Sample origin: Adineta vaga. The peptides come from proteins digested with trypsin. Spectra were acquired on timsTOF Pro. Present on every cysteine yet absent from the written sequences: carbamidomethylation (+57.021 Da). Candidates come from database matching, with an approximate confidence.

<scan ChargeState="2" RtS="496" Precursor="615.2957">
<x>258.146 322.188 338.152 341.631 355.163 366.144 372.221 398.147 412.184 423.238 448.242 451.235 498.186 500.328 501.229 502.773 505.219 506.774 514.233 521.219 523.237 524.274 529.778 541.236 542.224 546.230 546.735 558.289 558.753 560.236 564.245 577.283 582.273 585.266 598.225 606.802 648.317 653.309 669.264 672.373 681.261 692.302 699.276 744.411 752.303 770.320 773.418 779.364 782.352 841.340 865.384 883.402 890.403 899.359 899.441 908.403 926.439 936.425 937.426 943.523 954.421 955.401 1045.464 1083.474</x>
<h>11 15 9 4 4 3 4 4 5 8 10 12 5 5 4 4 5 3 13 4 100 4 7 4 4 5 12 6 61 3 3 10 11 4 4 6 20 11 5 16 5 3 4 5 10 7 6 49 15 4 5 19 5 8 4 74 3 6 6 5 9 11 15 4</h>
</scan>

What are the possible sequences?
- IAHEMAETAEK (99%)

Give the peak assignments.
ion	m/z
y9++	523.237
y8	908.403
y10++	558.753
y7	779.364
y6	648.317
b8	883.402
b7	782.352
b3	322.188
y9	1045.464
y9-H2O++	514.233
b4	451.235
b5	582.273
y2-H2O	258.146
b6	653.309
y4	448.242
y5	577.283
a4	423.238
b9-H2O isotope	937.426
b9-H2O	936.425
y8-H2O	890.403
b8-H2O	865.384
b10	1083.474
internal-HEM	398.147

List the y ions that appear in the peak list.
y4, y5, y6, y7, y8, y9 and y10.

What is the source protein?
RNA 3'-terminal phosphate cyclase (IZO911_LOCUS30502, A0A818WY99, Adineta steineri), residues 212 to 222 (shared; other genes: 2).